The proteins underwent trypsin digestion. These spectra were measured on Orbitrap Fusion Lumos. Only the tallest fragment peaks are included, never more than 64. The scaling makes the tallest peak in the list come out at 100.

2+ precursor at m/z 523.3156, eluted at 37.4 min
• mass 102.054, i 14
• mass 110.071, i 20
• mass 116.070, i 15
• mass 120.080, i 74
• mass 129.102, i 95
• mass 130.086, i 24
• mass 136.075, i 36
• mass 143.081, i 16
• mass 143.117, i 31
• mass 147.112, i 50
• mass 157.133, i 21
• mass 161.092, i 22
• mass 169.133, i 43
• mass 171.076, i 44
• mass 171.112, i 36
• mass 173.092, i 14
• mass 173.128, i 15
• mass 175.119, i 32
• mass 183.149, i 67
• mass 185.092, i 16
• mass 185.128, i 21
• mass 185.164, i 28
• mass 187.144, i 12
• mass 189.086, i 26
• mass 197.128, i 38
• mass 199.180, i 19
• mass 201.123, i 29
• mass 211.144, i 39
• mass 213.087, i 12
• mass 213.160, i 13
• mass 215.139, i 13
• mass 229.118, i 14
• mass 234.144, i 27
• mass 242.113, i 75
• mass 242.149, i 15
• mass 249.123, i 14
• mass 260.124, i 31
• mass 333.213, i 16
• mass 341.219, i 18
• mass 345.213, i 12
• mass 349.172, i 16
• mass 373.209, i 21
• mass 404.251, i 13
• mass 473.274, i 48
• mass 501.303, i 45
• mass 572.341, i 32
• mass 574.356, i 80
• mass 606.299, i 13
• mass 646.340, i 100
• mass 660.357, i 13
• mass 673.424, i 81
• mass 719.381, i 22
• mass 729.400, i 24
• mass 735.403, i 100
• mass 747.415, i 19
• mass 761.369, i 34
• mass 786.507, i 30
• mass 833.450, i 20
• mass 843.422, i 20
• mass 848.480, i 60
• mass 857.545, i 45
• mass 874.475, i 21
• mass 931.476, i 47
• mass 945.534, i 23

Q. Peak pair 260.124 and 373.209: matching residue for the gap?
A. The gap equals 113.085 and corresponds to leucine or isoleucine (L/I), which has a residue mass of 113.084.

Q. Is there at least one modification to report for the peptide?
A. No modifications to list.

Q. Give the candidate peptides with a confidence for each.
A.
- STALVGLAVSK 99%

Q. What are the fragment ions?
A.
ion	m/z
y1-H2O	129.102
y1-NH3	130.086
y1	147.112
a2	161.092
b2-H2O	171.076
b2	189.086
y2	234.144
b3-H2O	242.113
internal-GLA	242.149
b3	260.124
y3	333.213
internal-ALVG	341.219
a4	345.213
b4	373.209
y4	404.251
y6	574.356
y7	673.424
y8	786.507
y9	857.545